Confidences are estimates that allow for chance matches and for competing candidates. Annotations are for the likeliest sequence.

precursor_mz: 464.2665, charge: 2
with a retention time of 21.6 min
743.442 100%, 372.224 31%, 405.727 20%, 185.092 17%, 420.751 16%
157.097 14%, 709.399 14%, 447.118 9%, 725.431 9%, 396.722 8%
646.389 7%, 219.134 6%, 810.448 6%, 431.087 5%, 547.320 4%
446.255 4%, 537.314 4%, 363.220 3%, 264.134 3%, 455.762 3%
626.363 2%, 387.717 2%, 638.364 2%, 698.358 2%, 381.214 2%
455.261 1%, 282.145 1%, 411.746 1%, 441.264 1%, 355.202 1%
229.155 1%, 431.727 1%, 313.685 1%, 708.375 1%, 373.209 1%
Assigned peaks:
mz,ion
219.134,y2 +TV
547.320,y5 +RTA
646.389,y6 +V
743.442,y7 +P
372.224,y7^2
420.751,y8^2 +P
185.092,b2 +SP
282.145,b3 +P
381.214,b4 +V
537.314,b5 +R
638.364,b6 +T
709.399,b7 +A
355.202,b7^2
810.448,b8 +T
405.727,b8^2
373.209,y4-H2O
725.431,y7-H2O
363.220,y7-H2O^2
411.746,y8-H2O^2
264.134,b3-H2O
396.722,b8-H2O^2
157.097,a2
455.261,prec-H2O^2
626.363,PVRTAT internal
ID: SPPVRTATV (0.99)
Modifications: none; Elemental formula: C40H70N12O13; Precursor error: -0.1 ppm; Share of listed intensity explained: 90%; Cleavages seen: 8 of 8; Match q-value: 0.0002; Protein match: Bridging integrator 2 (BIN2, Q9UBW5); Residues: 263-271; Species: Homo sapiens; Residues the ladder does not order: none

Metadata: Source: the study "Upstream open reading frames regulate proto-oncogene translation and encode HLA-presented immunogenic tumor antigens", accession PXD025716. Sample origin: Homo sapiens. The sample: material: CD34-enriched hematopoietic progenitor cells from mobilized blood; clinical group: benign (no hematological malignancy); extract: HLA class I peptides (W6/32 immunoaffinity); method: nano-LC-MS/MS, Orbitrap Fusion Lumos, CID, positive. The workflow contained no protease digestion step. Fragment ions were generated by CID.